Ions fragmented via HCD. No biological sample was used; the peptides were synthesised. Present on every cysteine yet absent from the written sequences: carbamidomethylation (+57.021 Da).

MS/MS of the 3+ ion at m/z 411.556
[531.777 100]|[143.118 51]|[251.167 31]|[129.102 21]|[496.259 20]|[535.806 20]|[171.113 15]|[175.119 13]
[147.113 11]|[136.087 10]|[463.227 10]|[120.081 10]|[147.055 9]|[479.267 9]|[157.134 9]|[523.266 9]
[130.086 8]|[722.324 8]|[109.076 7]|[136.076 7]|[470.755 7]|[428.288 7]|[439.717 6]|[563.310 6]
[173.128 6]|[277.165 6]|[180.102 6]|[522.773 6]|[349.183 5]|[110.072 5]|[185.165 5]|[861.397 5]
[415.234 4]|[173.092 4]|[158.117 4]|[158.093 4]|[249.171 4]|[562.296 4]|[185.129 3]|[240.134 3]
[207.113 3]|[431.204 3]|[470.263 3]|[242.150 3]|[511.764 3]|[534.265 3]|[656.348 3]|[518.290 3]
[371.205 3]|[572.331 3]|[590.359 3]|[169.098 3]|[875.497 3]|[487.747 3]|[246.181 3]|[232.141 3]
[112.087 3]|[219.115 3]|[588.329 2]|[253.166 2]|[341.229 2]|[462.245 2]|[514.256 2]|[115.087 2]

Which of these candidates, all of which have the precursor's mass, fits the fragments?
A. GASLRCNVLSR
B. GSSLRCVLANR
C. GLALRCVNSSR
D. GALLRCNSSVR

Best fit: C

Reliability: 99%
Annotated peaks: 112.087: imm(R-NH3) | 143.118: a2 | 157.134: int LA-CO | 158.093: y1-NH3 | 171.113: b2 | 175.119: y1 | 185.129: int LA | 242.150: b3 | 341.229: int ALR | 349.183: y3 | 431.204: y7-NH3++ | 439.717: y7++ | 463.227: y4 | 487.747: y8-NH3++ | 496.259: y8++ | 522.773: y9-H2O++ | 523.266: y9-NH3++ | 531.777: y9++ | 562.296: y5 | 722.324: y6 | 861.397: y7-NH3